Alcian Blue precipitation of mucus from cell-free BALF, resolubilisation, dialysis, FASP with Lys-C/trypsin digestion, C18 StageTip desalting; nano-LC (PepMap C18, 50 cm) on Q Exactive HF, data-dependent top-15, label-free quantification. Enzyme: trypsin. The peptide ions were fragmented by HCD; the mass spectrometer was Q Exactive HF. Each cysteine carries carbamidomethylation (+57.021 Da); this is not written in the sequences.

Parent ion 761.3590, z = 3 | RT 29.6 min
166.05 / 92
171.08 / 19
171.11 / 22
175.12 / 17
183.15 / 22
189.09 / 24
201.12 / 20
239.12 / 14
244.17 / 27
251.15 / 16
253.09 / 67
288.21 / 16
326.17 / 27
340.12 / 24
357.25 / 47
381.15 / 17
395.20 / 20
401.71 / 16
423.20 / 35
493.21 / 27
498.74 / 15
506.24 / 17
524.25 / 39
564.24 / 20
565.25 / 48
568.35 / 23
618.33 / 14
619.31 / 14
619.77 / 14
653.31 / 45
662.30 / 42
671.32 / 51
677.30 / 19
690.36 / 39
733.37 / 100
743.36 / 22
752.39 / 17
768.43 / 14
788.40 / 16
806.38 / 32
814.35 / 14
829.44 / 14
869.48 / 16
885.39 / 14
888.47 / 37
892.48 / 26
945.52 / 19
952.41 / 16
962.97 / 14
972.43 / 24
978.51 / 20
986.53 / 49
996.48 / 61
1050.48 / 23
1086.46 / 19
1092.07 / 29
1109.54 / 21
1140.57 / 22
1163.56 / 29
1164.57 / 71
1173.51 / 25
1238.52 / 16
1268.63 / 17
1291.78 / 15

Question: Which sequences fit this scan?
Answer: GDIHTFPLDLSNSAHHSLSSM(ox)
How sure: 99%

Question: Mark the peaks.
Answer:
- y1, 166.05
- y2, 253.09
- y3, 340.12
- y6, 677.30
- y7, 814.35
- y8, 885.39
- y9, 972.43
- y10, 1086.46
- y11, 1173.51
- y15++, 806.38
- b4, 423.20
- b5, 524.25
- b6, 671.32
- b9, 996.48
- b9++, 498.74
- b10, 1109.54
- y2-CH4SO, 189.09
- b5-H2O, 506.24
- b6-H2O, 653.31
- b18-H2O++, 962.97
- b20-NH3++, 1050.48
- a4, 395.20
- internal PLD, 326.17

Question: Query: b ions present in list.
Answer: b4, b5, b6, b9 and b10.

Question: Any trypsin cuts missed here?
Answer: None present.

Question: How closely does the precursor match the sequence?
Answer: Expected m/z 761.3551; deviation +5.2 ppm.

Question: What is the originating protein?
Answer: Immunoglobulin heavy constant mu (IGHM, H9GZQ9), residues 177 to 197.